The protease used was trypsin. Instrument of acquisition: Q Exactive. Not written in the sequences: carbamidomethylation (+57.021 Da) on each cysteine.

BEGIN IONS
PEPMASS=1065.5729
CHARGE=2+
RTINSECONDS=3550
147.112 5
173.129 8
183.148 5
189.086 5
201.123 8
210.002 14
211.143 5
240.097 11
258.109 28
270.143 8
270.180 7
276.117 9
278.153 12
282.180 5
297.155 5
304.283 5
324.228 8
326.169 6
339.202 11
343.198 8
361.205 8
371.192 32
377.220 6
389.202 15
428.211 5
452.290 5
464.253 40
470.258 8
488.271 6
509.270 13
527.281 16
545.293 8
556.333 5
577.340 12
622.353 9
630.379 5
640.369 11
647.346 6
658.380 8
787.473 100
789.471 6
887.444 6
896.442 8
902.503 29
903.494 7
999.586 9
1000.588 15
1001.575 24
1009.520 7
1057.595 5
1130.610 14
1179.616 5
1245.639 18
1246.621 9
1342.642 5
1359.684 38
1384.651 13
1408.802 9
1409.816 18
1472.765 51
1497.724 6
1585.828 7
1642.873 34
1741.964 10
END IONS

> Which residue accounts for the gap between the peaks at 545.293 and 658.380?
A gap of 113.087 fits leucine or isoleucine (L/I), residue mass 113.084.

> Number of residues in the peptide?
20 residues.

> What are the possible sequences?
TSSIVGILNDEVDPLISVMK
Reliability: almost certain, 99%

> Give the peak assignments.
147.112 -> y1, 173.129 -> SI-28 internal, 183.148 -> PL-28 internal, 189.086 -> b2, 201.123 -> SI internal, 211.143 -> PL internal, 258.109 -> b3-18, 270.180 -> IVG internal, 276.117 -> b3, 278.153 -> y2, 324.228 -> PLI internal, 326.169 -> DPL internal, 361.205 -> a4, 371.192 -> b4-18, 377.220 -> y3, 389.202 -> b4, 464.253 -> y4, 470.258 -> b5-18, 488.271 -> b5, 527.281 -> b6-18, 545.293 -> b6, 577.340 -> y5, 630.379 -> a7, 640.369 -> b7-18, 658.380 -> b7, 787.473 -> y7, 902.503 -> y8, 1001.575 -> y9, 1130.610 -> y10, 1245.639 -> y11, 1342.642 -> y12-17, 1359.684 -> y12, 1472.765 -> y13, 1642.873 -> y15